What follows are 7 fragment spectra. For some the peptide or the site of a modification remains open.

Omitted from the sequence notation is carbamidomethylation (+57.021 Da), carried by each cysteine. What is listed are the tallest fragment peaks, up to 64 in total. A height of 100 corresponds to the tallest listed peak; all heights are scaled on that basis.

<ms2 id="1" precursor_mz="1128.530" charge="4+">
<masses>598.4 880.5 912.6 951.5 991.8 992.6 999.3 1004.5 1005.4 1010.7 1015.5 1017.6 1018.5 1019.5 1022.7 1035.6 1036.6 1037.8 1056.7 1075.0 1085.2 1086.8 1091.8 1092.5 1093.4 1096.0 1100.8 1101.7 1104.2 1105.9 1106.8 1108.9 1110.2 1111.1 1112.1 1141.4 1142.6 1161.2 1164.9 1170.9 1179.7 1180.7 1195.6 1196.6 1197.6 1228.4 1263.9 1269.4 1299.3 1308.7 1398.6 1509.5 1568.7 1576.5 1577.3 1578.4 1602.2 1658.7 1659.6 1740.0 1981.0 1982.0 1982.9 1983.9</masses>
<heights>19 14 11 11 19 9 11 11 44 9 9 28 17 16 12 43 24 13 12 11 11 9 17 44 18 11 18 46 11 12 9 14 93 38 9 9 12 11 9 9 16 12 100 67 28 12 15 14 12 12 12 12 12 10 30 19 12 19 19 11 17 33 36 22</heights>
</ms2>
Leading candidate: M[Oxidation]FETFSYLPPLSDEQIAAQVDYIVAN[Deamidated]GWIPCLEFAESDK - 40%; else another sequence or form - 60%
Peak annotations: 1195.6 [y10], 598.4 [y10 2+], 1308.7 [y11], 1228.4 [y21 2+], 1263.9 [y22 2+], 1299.3 [y23 2+], 1035.6 [b8], 1142.6 [b20 2+], 1509.5 [b27 2+], 1602.2 [b28 2+], 1658.7 [b29 2+], 1982.0 [b34 2+], 1576.5 [y28-H2O 2+], 1036.6 [b8 iso1], 1196.6 [y10 iso1]

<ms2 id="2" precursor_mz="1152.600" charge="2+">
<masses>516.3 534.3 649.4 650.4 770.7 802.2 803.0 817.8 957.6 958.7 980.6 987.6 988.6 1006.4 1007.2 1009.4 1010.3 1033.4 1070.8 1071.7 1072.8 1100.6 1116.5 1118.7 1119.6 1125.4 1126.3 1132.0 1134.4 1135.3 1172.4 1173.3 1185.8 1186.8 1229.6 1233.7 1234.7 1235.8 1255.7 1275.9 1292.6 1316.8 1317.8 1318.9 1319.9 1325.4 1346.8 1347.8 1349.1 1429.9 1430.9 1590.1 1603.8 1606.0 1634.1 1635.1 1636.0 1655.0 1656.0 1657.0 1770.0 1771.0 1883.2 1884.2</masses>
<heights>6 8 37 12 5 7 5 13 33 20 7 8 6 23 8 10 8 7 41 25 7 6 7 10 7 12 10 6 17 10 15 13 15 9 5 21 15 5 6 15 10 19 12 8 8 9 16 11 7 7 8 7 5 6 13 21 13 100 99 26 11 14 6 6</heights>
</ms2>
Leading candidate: YEKLDPQLMDLPSLTALAER isolated at M+1 - 90%
Peak annotations: 957.6 [y9], 1070.8 [y10], 1185.8 [y11], 1316.8 [y12], 1429.9 [y13], 1655.0 [y15], 1770.0 [y16], 1883.2 [y17], 1006.4 [y18 2+], 534.3 [b4], 649.4 [b5], 987.6 [b8], 1118.7 [b9], 1233.7 [b10], 1346.8 [b11], 770.7 [y14-H2O 2+], 516.3 [b4-H2O], 1100.6 [b9-H2O], 650.4 [b5 iso1], 958.7 [y9 iso1], 988.6 [b8 iso1], 1071.7 [y10 iso1], 1119.6 [b9 iso1], 1186.8 [y11 iso1], 1234.7 [b10 iso1], 1317.8 [y12 iso1], 1347.8 [b11 iso1], 1430.9 [y13 iso1], 1656.0 [y15 iso1], 1771.0 [y16 iso1], 1884.2 [y17 iso1]

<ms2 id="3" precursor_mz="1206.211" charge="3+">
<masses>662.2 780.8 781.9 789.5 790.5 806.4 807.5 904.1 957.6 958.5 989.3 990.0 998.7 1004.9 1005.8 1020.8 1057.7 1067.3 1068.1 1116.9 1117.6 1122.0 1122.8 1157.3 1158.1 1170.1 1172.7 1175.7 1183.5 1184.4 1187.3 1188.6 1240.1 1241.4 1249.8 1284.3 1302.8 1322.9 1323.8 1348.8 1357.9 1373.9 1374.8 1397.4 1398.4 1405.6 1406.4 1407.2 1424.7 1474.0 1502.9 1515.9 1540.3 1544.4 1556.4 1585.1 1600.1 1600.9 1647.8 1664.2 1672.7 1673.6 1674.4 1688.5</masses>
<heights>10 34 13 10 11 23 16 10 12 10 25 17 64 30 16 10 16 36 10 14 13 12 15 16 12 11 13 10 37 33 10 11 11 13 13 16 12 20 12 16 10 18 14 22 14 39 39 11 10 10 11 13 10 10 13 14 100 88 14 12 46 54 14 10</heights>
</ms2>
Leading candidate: RDPNWHPN[Deamidated]GCNLCGQLGHQAANCPNGTINWR isolated at M+1 - 45%; else RDPNWHPNGCNLCGQLGHQAANCPNGTINWR isolated at M+2 - 20%; else RDPNWHPNGCN[Deamidated]LCGQLGHQAANCPNGTINWR isolated at M+1 - 5%; else another sequence or form - 30%
The 1 Da shift has two readings: isotope or deamidation.
Peak annotations for the first candidate: 1302.8 [y11], 1405.6 [y25 2+], 1474.0 [y26 2+], 1672.7 [y29 2+], 806.4 [b6], 1122.0 [b19 2+], 957.6 [y8 or b25 3+]

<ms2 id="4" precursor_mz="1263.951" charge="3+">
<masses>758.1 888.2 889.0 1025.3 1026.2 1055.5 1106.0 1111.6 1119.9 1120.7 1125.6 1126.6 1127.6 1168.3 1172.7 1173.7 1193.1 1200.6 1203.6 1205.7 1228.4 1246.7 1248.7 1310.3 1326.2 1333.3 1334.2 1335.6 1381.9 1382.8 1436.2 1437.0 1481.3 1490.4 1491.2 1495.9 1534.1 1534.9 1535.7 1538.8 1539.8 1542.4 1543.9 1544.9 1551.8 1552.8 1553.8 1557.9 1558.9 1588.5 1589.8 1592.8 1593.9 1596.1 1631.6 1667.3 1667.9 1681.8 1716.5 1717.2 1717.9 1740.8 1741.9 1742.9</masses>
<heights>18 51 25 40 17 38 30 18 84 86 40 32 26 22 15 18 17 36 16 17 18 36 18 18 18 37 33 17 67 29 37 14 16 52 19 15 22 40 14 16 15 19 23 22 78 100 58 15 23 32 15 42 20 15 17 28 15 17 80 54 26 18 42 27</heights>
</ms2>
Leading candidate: no peptide assigned

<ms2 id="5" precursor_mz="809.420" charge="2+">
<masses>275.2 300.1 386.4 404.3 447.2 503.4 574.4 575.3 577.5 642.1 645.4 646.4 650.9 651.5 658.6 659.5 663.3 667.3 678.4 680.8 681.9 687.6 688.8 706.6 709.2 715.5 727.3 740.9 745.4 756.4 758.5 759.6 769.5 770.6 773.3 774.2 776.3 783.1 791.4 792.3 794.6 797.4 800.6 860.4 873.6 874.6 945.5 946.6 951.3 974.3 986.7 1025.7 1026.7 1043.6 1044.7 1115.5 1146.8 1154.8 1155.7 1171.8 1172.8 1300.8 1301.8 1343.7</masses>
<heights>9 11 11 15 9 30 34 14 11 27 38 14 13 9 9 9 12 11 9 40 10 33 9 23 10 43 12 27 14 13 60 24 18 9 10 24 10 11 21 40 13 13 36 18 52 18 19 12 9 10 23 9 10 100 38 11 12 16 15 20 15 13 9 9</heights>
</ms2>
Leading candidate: STEEQGLDLAAVEKK - 99%
Peak annotations: 275.2 [y2], 404.3 [y3], 503.4 [y4], 574.4 [y5], 645.4 [y6], 758.5 [y7], 873.6 [y8], 986.7 [y9], 1043.6 [y10], 1171.8 [y11], 1300.8 [y12], 650.9 [y12 2+], 715.5 [y13 2+], 447.2 [b4], 575.3 [b5], 745.4 [b7], 860.4 [b8], 1115.5 [b11], 1343.7 [b13], 1025.7 [y10-H2O], 300.1 [b3-H2O], 727.3 [b7-H2O], 945.5 [a9], 800.6 [parent-H2O 2+], 646.4 [y6 iso1], 759.6 [y7 iso1], 874.6 [y8 iso1], 1044.7 [y10 iso1], 1172.8 [y11 iso1], 1301.8 [y12 iso1]

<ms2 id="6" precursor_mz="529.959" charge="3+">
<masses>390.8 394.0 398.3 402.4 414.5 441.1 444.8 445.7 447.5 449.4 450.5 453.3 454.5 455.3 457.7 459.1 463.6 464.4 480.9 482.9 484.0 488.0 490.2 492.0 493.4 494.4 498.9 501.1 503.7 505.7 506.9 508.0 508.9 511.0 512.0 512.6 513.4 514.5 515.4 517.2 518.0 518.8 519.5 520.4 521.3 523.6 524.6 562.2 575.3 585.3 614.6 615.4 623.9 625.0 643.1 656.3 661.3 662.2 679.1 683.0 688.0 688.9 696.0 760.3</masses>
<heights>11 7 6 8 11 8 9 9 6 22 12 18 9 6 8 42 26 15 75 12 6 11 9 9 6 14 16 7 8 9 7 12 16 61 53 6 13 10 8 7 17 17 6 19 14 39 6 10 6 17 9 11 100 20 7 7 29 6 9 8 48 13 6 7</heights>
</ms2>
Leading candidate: LVKPHDHVVCVQR isolated at M+1 - 99%
Peak annotations: 402.4 [y3], 562.2 [y4], 661.3 [y5], 760.3 [y6], 449.4 [y7 2+], 623.9 [y10 2+], 688.0 [y11 2+], 459.1 [y11 3+], 414.5 [b7 2+], 513.4 [b9 2+], 523.6 [parent-H2O 3+], 662.2 [y5 iso1]

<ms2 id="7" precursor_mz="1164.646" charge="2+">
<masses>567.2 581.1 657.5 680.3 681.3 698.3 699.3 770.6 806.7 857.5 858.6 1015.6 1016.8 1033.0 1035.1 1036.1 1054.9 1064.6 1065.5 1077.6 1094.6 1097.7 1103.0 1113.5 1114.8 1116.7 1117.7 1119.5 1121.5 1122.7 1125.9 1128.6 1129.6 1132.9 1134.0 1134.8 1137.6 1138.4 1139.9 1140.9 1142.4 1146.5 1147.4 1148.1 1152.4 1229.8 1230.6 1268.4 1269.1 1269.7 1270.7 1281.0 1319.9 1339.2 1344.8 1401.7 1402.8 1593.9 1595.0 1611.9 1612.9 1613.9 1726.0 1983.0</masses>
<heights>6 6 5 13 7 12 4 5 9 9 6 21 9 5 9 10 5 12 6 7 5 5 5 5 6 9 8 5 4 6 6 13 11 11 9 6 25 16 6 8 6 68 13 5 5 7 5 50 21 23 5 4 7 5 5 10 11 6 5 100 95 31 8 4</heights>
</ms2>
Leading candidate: TVSVDTLPLGDLTGTSLQALGIR isolated at M+1 - 99%
Peak annotations: 657.5 [y6], 770.6 [y7], 857.5 [y8], 1015.6 [y10], 1116.7 [y11], 1229.8 [y12], 1344.8 [y13], 1401.7 [y14], 1611.9 [y16], 806.7 [y16 2+], 1113.5 [y22 2+], 1983.0 [b20], 1593.9 [y16-H2O], 698.3 [b7-H2O], 858.6 [y8 iso1], 1016.8 [y10 iso1], 1117.7 [y11 iso1], 1230.6 [y12 iso1], 1595.0 [y16-H2O iso1], 1612.9 [y16 iso1]

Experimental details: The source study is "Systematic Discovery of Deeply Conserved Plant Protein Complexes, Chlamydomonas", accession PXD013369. Taxonomy: Chlamydomonas reinhardtii. Peptides were produced with trypsin as the protease. The fragment scans are low resolution (about ±0.5 m/z).